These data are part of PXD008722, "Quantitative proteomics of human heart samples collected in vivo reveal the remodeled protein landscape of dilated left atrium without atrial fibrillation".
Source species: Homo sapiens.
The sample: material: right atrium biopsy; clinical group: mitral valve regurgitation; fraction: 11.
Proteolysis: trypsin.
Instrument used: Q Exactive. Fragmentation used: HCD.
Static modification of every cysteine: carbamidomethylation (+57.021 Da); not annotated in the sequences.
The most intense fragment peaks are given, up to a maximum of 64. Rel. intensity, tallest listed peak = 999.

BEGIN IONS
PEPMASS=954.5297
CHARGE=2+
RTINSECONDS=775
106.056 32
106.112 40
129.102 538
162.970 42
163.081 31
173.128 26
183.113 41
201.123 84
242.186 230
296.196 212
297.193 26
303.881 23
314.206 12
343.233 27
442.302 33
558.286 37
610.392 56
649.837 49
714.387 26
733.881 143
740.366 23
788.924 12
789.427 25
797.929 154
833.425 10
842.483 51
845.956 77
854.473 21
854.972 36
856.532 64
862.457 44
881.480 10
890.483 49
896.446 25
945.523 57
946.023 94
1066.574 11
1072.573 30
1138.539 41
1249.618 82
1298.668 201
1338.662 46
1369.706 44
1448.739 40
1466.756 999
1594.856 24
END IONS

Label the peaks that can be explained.
y5 (558.286) | y6 (714.387) | y7 (842.483) | y9 (1072.573) | y11 (1298.668) | y11^2 (649.837) | y12 (1369.706) | y13 (1466.756) | y13^2 (733.881) | y14 (1594.856) | y14^2 (797.929) | y15^2 (854.473) | b2 (201.123) | b3 (314.206) | b4 (442.302) | b6 (610.392) | b10 (1066.574) | b15^2 (845.956) | b16^2 (881.480) | y1-H2O (129.102) | y13-H2O (1448.739) | y14-H2O^2 (788.924) | b2-H2O (183.113) | b3-H2O (296.196) | a2 (173.128) | parent-H2O^2 (945.523) | parent-NH3^2 (946.023) | IK internal (242.186) | KPA internal (297.193) | TIK internal (343.233) | y15^2+i (854.972)

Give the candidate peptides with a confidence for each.
VTIKPAPETEKRPQDAK [0.99]

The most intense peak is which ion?
The peak at m/z 1466.756 is y13: the last 13 residues (PAPETEKRPQDAK), charge 1+.